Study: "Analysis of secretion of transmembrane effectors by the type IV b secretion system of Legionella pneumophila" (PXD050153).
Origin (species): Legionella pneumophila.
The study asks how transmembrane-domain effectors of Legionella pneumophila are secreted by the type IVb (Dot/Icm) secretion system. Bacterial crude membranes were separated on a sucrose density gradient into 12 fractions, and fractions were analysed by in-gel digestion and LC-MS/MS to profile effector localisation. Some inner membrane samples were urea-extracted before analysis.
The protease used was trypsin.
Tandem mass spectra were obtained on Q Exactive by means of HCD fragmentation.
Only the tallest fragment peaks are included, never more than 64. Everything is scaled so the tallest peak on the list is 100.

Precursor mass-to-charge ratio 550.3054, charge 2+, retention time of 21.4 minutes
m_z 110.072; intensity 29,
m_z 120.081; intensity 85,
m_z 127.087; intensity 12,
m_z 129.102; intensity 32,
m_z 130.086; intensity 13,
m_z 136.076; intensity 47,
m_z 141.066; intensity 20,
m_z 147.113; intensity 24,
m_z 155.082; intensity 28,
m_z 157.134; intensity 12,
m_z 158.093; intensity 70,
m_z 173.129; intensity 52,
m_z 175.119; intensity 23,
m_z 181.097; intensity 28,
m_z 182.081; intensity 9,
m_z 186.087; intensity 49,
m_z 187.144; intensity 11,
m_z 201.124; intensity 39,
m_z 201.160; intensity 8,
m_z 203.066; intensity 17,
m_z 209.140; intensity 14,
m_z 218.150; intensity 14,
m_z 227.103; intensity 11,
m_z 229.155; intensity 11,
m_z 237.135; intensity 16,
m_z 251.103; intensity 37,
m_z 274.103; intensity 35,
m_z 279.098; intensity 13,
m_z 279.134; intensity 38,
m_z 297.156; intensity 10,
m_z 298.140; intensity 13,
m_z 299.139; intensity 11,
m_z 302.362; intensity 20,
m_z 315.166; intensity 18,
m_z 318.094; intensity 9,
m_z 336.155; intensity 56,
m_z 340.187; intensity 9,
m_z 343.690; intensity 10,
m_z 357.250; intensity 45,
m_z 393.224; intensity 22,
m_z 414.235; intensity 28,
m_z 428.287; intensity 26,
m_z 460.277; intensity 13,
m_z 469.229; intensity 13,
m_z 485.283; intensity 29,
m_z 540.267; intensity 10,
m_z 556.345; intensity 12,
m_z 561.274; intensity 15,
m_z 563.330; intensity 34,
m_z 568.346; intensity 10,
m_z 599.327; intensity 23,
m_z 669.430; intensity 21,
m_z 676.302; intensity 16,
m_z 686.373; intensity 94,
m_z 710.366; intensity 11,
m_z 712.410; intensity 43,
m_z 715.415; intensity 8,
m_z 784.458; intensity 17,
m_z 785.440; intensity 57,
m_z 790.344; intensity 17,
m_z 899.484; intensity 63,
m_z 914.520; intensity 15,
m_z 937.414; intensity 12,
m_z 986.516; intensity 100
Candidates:
#1 ISN[Deamidated]DLQAPIK - high
PTMs: deamidation on N3
Elemental formula: C48H82N12O17
Calculated mass: 1098.5921 Da
Error: +3.8 ppm
Share of listed intensity explained: 28%
Bonds covered: 8 of 9
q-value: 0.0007
Order taken from the database: P8-I9
Interpreted peaks: y1 (147.113) | y3 (357.250) | y4 (428.287) | y5 (556.345) | y6 (669.430) | y7 (784.458) | y8 (899.484) | y9 (986.516) | b2 (201.124) | y1-H2O (129.102) | y1-NH3 (130.086) | b3-H2O (298.140) | a2 (173.129) | QAP internal (297.156) | SN[Deamidated]D internal (318.094)